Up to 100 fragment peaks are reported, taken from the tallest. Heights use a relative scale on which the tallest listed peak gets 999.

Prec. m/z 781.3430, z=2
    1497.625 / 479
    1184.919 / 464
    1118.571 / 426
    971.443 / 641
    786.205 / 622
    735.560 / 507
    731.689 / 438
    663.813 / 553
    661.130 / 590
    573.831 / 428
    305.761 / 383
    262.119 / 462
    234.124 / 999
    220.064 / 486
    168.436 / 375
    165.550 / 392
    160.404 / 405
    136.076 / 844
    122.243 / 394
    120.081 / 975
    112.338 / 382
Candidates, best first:
- NFDDVYDSWSSVK | 0.60
Peak assignments:
y8	971.443
b2	262.119
a2	234.124
F immonium	120.081
Y immonium	136.076

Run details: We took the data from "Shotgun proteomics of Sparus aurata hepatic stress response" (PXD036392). Sample from Sparus aurata. The protein sample was treated with trypsin for digestion. Analysis was carried out on Q Exactive.